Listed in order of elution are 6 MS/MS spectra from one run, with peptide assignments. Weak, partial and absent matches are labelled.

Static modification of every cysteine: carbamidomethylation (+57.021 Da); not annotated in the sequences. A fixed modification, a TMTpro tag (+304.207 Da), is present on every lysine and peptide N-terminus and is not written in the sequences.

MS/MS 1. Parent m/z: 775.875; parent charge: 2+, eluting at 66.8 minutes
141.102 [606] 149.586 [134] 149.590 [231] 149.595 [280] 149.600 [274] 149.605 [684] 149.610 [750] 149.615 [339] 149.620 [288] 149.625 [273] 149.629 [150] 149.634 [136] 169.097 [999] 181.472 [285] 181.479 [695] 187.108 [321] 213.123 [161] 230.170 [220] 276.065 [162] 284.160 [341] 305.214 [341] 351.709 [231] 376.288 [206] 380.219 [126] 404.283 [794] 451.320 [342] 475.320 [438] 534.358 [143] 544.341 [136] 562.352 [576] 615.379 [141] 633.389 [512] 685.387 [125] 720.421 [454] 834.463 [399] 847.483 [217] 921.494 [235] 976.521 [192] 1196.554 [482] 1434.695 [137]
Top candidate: unassigned

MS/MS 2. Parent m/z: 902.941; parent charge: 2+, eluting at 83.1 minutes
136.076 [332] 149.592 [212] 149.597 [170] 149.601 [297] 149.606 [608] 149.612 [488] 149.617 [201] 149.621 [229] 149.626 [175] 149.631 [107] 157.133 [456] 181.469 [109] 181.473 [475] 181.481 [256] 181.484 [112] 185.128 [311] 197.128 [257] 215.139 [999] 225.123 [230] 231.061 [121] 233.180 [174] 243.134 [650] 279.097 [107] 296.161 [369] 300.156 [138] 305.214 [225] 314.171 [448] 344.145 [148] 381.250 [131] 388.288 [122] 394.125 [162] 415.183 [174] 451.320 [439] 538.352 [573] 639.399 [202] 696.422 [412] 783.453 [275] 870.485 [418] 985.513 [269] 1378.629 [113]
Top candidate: unidentified

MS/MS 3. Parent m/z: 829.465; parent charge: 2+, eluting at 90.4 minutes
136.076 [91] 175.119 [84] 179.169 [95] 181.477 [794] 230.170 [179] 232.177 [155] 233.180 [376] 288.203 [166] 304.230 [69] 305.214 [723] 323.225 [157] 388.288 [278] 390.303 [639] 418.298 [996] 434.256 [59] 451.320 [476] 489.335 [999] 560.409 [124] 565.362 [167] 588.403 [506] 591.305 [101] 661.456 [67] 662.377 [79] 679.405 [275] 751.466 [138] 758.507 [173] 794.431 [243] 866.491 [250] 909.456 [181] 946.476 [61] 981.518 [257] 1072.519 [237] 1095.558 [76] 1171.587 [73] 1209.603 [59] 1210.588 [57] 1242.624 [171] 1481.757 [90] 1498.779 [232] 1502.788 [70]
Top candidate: no reliable match

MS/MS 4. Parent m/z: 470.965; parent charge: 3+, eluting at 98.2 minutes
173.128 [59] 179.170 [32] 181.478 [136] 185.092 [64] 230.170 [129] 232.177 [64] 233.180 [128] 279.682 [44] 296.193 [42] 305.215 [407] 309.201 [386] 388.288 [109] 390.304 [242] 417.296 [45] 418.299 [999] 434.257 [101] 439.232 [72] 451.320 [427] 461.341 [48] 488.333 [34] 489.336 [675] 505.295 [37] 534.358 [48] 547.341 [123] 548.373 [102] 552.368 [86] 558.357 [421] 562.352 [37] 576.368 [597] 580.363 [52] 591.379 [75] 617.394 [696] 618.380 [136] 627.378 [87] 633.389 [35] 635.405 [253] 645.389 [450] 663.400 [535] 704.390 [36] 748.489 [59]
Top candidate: LAQIETK
Probability correct: 0.65
Other possibilities: -
Assigned peaks: 451.320 -> y1, 552.368 -> y2, 418.299 -> b1, 489.336 -> b2, 617.394 -> b3, 534.358 -> y2-H2O, 663.400 -> y3-H2O, 390.304 -> a1, 461.341 -> a2, 305.215 -> intact tag

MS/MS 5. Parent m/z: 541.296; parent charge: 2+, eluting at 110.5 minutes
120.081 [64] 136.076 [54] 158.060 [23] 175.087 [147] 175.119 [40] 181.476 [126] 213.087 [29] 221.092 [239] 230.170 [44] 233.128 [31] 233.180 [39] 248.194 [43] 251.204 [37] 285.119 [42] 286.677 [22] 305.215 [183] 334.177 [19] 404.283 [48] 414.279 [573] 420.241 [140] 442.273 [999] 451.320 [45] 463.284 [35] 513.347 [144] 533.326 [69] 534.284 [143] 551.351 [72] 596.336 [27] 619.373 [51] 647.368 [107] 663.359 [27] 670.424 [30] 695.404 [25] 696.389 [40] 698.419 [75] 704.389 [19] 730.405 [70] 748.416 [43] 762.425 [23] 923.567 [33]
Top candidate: not identified

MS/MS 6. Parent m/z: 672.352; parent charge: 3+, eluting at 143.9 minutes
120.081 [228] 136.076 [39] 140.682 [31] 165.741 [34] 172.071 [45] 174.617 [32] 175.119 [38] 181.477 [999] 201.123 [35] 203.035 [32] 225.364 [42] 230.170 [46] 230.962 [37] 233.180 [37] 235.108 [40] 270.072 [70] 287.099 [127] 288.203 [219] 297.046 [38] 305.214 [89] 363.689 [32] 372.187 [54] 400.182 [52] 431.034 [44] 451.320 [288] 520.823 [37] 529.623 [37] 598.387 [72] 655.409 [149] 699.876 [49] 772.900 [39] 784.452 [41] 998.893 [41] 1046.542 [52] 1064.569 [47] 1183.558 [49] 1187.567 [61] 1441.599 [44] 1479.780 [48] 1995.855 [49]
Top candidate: no reliable match

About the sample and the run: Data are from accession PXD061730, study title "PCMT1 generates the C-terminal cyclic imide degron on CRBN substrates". The study's record names Homo sapiens and Mus musculus. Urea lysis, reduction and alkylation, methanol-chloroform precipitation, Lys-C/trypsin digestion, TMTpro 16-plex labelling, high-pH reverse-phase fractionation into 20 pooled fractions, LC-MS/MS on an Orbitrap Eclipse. The sample: run type: fraction series; material: hippocampus; tmt channels: wild type and Crbn knockout mice (4 each); fraction: 4. Digestion was done with trypsin. Tandem mass spectra were obtained on Orbitrap Eclipse by means of HCD fragmentation.